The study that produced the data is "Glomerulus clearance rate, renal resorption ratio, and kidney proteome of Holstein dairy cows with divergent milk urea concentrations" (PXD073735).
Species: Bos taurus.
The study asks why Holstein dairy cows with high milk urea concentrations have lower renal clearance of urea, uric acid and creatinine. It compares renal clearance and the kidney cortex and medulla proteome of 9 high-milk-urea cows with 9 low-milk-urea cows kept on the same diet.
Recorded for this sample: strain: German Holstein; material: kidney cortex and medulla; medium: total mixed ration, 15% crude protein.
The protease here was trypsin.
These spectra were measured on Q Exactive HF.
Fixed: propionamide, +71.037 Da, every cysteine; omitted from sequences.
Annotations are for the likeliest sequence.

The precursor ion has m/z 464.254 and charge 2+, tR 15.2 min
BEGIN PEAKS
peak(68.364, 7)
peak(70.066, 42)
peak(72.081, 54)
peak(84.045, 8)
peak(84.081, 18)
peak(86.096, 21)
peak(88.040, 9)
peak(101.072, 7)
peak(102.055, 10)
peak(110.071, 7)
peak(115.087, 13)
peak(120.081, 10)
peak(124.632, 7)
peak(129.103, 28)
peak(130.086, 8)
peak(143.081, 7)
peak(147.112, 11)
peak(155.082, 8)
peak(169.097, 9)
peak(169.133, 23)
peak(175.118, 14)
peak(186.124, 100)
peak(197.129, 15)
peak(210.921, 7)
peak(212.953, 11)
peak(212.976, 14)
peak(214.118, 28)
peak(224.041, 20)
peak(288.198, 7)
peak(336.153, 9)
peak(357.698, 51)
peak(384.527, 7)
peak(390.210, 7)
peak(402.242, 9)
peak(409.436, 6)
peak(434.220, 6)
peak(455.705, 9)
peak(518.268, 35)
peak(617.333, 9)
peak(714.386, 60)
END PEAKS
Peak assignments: 175.118 is y1 +R, 390.210 is y3 +TN, 518.268 is y4 +Q, 617.333 is y5 +V, 714.386 is y6 +P, 357.698 is y6^2, 214.118 is b2 +NV, 186.124 is a2, 169.133 is int(VP-CO), 197.129 is int(VP), 70.066 is imm(P), 72.081 is imm(V), 84.045 is imm(Q-NH3), 101.072 is imm(Q)
Top candidate: NVPVQTNR
Confidence: secure
Formula: C38H66N14O13
Monoisotopic mass: 926.4934 Da
From protein: ADAM metallopeptidase domain 9 (ADAM9, A0ABI0NXJ6)
Precursor neutral mass: 926.493 Da
Order not shown by the fragments: N1-V2, T6-N7